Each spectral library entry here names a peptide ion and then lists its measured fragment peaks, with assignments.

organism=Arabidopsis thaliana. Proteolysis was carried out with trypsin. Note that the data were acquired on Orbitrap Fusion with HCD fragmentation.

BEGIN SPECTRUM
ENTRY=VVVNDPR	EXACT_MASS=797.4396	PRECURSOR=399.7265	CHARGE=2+
m/z Intensity annotation
272.171 100 y(2)+
72.081 41 imm(V)
171.149 40 a(2)+
199.144 16 b(2)+
600.307 11 y(5)+
175.119 11 y(1)+
255.145 6 y(2)-NH3+
501.239 4 y(4)+
699.371 3 y(6)+
254.161 2 y(2)-H2O+
329.145 2 int VND
158.092 1 y(1)-NH3+
181.636 1
140.082 1
86.096 1
84.081 1
END SPECTRUM
Est. probability: 99%

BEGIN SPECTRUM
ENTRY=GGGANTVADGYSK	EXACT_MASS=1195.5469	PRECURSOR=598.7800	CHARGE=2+
m/z Intensity annotation
640.291 100 y(6)+
739.359 63 y(7)+
840.406 47 y(8)+
954.447 41 y(9)+
454.229 39 y(4)+
172.071 38 b(3)+
215.114 33 a(4)+
234.144 26 y(2)+
569.255 26 y(5)+
243.108 21 b(4)+
423.161 15
340.124 15 b(5)-NH3+
312.130 14
468.724 13 y(9)-H2O++
198.087 12 int NT-H2O
937.422 12 y(9)-NH3+
441.172 12 b(6)-NH3+
936.438 10 y(9)-H2O+
440.188 9 b(6)-H2O+
397.209 8 y(3)+
216.097 8 int NT
822.395 7 y(8)-H2O+
147.112 7 y(1)+
127.050 7
540.240 7 b(7)-NH3+
539.255 7 b(7)-H2O+
469.216 6 y(9)-NH3++
295.104 6
589.772 6 prec-H2O++
458.198 6 b(6)+
297.155 5 int NTV-H2O
522.230 5
141.066 5
115.050 5 b(2)+
186.087 5 int AN
533.243 5 y(11)-NH3++
269.087 5
532.753 5 y(11)-H2O++
129.102 5 y(1)-H2O+
622.282 5 y(6)-H2O+
512.244 5
357.151 4 b(5)+
413.177 4
561.264 4 y(12)-H2O++
216.134 4 y(2)-H2O+
581.261 4
494.234 4
504.239 4 y(10)-H2O++
136.075 4 imm(Y)
241.092 4
326.145 4
395.167 4
379.159 3
1025.485 3 y(10)+
129.066 3 int GA
446.211 3
721.338 3
344.156 3 int GANT
339.139 3 b(5)-H2O+
478.224 3
130.086 3 y(1)-NH3+
87.055 3 a(2)+
101.071 2 int GA-CO
425.213 2
590.266 2 prec-NH3++
398.202 2
506.224 2
173.128 2
405.147 2
361.151 2
572.255 2
188.103 2 int NT-CO
407.155 2 int ADGY
167.045 2
610.292 2 b(8)-H2O+
850.393 2
224.066 2
557.267 2 b(7)+
765.338 2
269.124 2 int ANT-H2O
300.131 2 int GGAN
299.134 2
183.112 2
561.755 2 y(12)-NH3++
298.140 2
270.144 2
181.636 2
580.767 2
396.151 2
426.197 2
315.166 2 int NTV
397.146 2
483.219 2
226.118 2
287.135 2 int ANT
422.178 2
495.732 2
341.181 2
521.244 2
380.192 2
END SPECTRUM
Est. probability: 99%

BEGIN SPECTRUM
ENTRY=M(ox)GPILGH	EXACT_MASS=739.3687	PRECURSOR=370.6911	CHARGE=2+
m/z Intensity annotation
156.077 100 y(1)+
213.098 75 y(2)+
70.065 61 imm(P)
110.071 60 imm(H)
326.182 43 y(3)+
74.060 40
183.149 24 int PI-CO
177.069 22 a(2)+
338.692 21 prec-CH4SO++
268.663 18 y(5)++
113.070 17
521.309 14 b(6)-CH4SO+
603.329 13
86.096 13 imm(L/I)
205.065 13 b(2)+
439.270 11 y(4)+
210.087 11
278.150 11
238.118 10 b(3)-CH4SO+
268.165 10 int GPI
181.633 10
211.145 9 int PI
195.087 8 y(2)-H2O+
96.044 8
295.177 8
210.123 8
431.236 8
167.093 7
643.314 7
217.137 7
70.061 7
387.207 7
336.165 6
155.081 6 int GP
172.116 5
241.472 5
225.063 5
152.814 5
117.682 5
97.039 5
185.875 5
133.080 5
236.730 4
92.129 4
END SPECTRUM
Est. probability: 99%

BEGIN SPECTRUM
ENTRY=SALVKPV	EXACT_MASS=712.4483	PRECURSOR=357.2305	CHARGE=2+
m/z Intensity annotation
131.082 100 a(2)+
129.102 99
215.139 94 y(2)+
86.096 51 imm(L/I)
159.077 25 b(2)+
343.235 18 y(3)+
84.081 12 imm(K-NH3)
185.165 12 int LV-CO
228.171 12 int VK
87.055 11
157.134 11 int AL-CO
70.065 11 imm(P)
442.303 6 y(4)+
226.156 6 int KP
185.129 5 int AL
213.160 4 int LV
72.081 4 imm(V)
325.224 4 y(3)-H2O+
272.161 3 b(3)+
278.198 2 y(5)++
254.151 2 b(3)-H2O+
86.060 2
169.134 2
555.387 2 y(5)+
129.111 2
353.219 2 b(4)-H2O+
183.150 2
227.140 2
307.214 1
326.208 1 y(3)-NH3+
341.256 1 int LVK
113.071 1
438.308 1 int LVKP
226.119 1
END SPECTRUM
Est. probability: 95%